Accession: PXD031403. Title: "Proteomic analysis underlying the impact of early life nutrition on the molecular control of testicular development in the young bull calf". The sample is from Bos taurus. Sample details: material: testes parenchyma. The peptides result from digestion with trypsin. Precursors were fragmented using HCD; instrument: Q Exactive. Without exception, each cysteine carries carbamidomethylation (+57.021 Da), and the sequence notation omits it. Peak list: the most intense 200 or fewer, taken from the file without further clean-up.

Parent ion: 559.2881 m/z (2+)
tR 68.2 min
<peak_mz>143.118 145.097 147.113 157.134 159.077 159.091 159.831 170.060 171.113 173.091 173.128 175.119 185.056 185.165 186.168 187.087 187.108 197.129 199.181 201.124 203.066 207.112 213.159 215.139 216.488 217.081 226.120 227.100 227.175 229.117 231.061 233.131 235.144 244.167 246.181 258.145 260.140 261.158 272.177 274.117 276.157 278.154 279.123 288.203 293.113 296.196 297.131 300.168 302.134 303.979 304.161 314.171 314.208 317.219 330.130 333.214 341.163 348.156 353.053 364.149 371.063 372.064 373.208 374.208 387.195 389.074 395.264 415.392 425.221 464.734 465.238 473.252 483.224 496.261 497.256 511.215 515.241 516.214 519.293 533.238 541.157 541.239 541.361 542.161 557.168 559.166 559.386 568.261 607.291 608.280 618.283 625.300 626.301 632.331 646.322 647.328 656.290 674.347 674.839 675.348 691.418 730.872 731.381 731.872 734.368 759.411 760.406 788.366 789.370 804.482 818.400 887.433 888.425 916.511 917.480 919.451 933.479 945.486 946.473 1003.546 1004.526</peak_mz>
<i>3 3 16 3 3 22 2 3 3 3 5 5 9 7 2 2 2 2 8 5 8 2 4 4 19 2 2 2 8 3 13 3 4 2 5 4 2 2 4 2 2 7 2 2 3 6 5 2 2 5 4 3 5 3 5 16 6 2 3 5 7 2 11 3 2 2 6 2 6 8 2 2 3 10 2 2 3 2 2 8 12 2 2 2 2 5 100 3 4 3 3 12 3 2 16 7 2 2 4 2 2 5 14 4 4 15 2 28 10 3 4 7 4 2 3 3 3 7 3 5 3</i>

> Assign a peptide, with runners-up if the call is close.
ATWLLCPEK 99%

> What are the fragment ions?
[(145.097, "a2"), (147.113, "y1"), (159.091, "immonium W"), (173.091, "b2"), (258.145, "y2-H2O"), (276.157, "y2"), (341.163, "b3-H2O"), (373.208, "y3"), (374.208, "y3 isotope"), (464.734, "y7-NH3++"), (465.238, "y7-NH3++ isotope"), (473.252, "y7++"), (516.214, "y4-NH3"), (533.238, "y4"), (646.322, "y5"), (647.328, "y5 isotope"), (759.411, "y6"), (945.486, "y7")]
Probable co-eluting peptide: DDVYEAFMK, charge 2, m/z 559.25; its peaks: b2 231.061, y2 278.154, b3 330.130, y3 425.221, y4 496.261, y5 625.300, y6 788.366, y7 887.433